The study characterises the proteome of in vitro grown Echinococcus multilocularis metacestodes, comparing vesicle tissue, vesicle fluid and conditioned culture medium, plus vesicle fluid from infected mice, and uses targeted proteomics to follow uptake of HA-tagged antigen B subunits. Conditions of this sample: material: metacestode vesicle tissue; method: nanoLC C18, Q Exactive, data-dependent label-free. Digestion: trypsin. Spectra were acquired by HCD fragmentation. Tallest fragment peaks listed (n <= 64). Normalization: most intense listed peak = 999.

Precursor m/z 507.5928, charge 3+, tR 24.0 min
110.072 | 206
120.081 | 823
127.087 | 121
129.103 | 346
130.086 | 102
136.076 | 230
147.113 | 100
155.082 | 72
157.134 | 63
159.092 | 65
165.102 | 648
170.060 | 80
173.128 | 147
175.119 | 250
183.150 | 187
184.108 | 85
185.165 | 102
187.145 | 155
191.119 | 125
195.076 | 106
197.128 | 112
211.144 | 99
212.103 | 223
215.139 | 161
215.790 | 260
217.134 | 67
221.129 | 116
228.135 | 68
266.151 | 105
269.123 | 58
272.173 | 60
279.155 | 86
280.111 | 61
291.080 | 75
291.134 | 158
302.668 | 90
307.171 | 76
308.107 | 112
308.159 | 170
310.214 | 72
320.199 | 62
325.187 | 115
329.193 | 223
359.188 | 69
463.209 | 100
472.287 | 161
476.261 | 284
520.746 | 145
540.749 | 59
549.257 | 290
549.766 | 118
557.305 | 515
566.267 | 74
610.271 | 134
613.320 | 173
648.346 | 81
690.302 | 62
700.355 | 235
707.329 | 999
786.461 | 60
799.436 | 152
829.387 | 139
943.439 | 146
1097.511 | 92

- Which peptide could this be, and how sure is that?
  * NPLVGPNESHFGPR [0.99]

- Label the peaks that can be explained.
  175.119 [y1+] | 272.173 [y2+] | 329.193 [y3+] | 165.102 [y3++] | 476.261 [y4+] | 613.320 [y5+] | 700.355 [y6+] | 829.387 [y7+] | 943.439 [y8+] | 520.746 [y9++] | 1097.511 [y10+] | 549.257 [y10++] | 212.103 [b2+] | 325.187 [b3+] | 540.749 [y10-NH3++] | 195.076 [b2-NH3+] | 308.159 [b3-NH3+] | 184.108 [a2+] | 127.087 [internal GP-CO] | 155.082 [internal GP] | 183.150 [internal PL-CO] | 211.144 [internal PL] | 269.123 [internal GPN] | 310.214 [internal PLV] | 110.072 [imm. H] | 120.081 [imm. F]

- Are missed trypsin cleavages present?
  No site was missed.

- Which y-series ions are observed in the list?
  y1, y2, y3, y4, y5, y6, y7, y8, y9 and y10.

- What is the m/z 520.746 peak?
  The peak at m/z 520.746 comes from y9++, that is, the last 9 residues (PNESHFGPR), charge 2+.

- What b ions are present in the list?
  b2 and b3.